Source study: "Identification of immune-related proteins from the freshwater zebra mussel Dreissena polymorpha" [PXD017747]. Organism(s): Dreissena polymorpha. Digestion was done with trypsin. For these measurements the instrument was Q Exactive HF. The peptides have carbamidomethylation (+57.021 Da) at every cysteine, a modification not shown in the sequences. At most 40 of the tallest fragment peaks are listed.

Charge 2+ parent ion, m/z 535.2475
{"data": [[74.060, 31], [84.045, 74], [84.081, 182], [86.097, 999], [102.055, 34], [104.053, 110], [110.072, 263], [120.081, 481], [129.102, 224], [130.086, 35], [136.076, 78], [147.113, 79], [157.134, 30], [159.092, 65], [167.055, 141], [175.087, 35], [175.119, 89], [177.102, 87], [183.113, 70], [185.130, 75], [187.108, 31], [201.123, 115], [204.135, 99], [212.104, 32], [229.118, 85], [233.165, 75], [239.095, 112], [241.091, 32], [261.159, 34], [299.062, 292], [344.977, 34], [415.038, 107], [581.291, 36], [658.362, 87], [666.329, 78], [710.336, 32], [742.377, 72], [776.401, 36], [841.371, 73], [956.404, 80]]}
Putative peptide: IDMETFEGK (high)
Formula: C46H72N10O17S
Monoisotopic mass: 1068.4798 Da
Bonds covered: 6 of 8
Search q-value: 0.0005
Stretches of unproven order: T5-E7
Fragment ions:
147.113  y1 +K
204.135  y2 +G
581.291  y5 +TFE
710.336  y6 +E
841.371  y7 +M
956.404  y8 +D
229.118  b2 +ID
129.102  y1-H2O
130.086  y1-NH3
187.108  y2-NH3
201.123  a2
74.060  imm T
84.045  imm E-H2O
84.081  imm K-NH3
86.097  imm L/I
102.055  imm E
104.053  imm M
120.081  imm F